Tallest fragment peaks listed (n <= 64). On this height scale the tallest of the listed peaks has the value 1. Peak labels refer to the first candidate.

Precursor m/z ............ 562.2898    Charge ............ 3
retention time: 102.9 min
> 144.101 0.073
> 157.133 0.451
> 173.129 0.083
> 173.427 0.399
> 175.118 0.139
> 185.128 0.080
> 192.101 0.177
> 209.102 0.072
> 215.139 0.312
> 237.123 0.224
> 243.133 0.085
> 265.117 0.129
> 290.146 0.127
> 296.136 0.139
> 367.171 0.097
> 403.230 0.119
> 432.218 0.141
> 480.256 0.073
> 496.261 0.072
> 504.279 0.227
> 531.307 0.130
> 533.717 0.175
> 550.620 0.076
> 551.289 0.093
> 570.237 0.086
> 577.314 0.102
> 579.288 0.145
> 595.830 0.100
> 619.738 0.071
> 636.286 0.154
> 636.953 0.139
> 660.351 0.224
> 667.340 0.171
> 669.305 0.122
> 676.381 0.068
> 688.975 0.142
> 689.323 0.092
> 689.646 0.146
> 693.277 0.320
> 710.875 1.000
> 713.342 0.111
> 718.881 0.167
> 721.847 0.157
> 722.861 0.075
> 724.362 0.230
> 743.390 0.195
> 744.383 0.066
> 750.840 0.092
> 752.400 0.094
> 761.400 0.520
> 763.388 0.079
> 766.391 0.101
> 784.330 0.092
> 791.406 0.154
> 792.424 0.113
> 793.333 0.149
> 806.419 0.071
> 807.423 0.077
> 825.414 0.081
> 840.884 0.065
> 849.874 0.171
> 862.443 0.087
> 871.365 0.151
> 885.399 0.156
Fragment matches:
y1 +R	175.118
y6	792.424
y8++ +LR	531.307
y9++ +E	595.830
y10++ +E	660.351
y11++ +T	710.875
y12++ +T	761.400
b2 +YT	265.117
y12-H2O++	752.400
a2	237.123
Matches: {"YTTEELRDEFLIR": "99%"}
Modifications: none | Molecular formula: C75H117N19O25 | Mass error: +0.5 ppm | Bonds covered: 7 of 12 | Taxon: Enterocloster citroniae | Neutral mass: 1683.848 Da

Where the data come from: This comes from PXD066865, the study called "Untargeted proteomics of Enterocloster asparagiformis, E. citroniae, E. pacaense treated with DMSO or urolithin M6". The sample: material: cell lysate; treatment: vehicle (DMSO); time: 4 h. The digestion used trypsin. Measurements were performed with Orbitrap Fusion as the instrument.